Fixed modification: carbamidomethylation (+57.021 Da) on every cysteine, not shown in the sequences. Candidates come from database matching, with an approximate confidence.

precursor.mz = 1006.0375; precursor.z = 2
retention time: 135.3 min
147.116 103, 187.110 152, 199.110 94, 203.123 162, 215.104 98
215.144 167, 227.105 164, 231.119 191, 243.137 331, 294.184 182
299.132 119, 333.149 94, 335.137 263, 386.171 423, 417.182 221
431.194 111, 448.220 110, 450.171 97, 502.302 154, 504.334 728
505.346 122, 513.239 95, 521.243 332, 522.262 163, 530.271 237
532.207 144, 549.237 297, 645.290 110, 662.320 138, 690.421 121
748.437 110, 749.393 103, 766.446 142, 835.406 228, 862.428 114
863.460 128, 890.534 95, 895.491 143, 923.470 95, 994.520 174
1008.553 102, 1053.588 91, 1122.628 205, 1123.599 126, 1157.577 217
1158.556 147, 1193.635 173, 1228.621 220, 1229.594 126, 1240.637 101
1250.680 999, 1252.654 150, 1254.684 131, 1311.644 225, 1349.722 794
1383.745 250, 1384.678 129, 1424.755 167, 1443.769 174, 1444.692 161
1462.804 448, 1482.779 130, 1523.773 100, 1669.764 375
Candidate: DVNGYIVGANIETYLLEK
Match probability: 99%
Could also be: -
Elemental formula: C91H143N21O30; Calculated monoisotopic mass: 2010.0310 Da; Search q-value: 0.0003; Protein: Myosin-9 (MYH9, P35579); Species: Homo sapiens; Neutral mass: 2010.060 Da; Termini: one end was not made by the enzyme
Peaks accounted for:
147.116 103 = y1, 187.110 152 = a2, 199.110 94 = n/a, 203.123 162 = n/a, 215.104 98 = b2
215.144 167 = n/a, 227.105 164 = n/a, 231.119 191 = n/a, 243.137 331 = n/a, 294.184 182 = n/a
299.132 119 = n/a, 333.149 94 = n/a, 335.137 263 = int. NGY, 386.171 423 = b4, 417.182 221 = n/a
431.194 111 = n/a, 448.220 110 = int. NGYI, 450.171 97 = n/a, 502.302 154 = n/a, 504.334 728 = n/a
505.346 122 = n/a, 513.239 95 = n/a, 521.243 332 = a5, 522.262 163 = n/a, 530.271 237 = n/a
532.207 144 = b5-NH3, 549.237 297 = b5, 645.290 110 = b6-NH3, 662.320 138 = b6, 690.421 121 = n/a
748.437 110 = y6-H2O, 749.393 103 = y6-NH3, 766.446 142 = y6, 835.406 228 = n/a, 862.428 114 = n/a
863.460 128 = n/a, 890.534 95 = n/a, 895.491 143 = y7, 923.470 95 = n/a, 994.520 174 = n/a
1008.553 102 = y8, 1053.588 91 = n/a, 1122.628 205 = y9, 1123.599 126 = n/a, 1157.577 217 = n/a
1158.556 147 = n/a, 1193.635 173 = y10, 1228.621 220 = n/a, 1229.594 126 = n/a, 1240.637 101 = n/a
1250.680 999 = y11, 1252.654 150 = n/a, 1254.684 131 = n/a, 1311.644 225 = n/a, 1349.722 794 = y12
1383.745 250 = n/a, 1384.678 129 = n/a, 1424.755 167 = n/a, 1443.769 174 = n/a, 1444.692 161 = n/a
1462.804 448 = y13, 1482.779 130 = n/a, 1523.773 100 = n/a, 1669.764 375 = n/a

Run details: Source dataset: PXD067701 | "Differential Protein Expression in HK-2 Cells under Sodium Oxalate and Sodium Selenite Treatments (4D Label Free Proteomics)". The sample analysed here came from Homo sapiens. Conditions of this sample: strain: HK-2; material: cells. Protease for the digest: trypsin. Fragmentation: HCD; instrument: Q Exactive.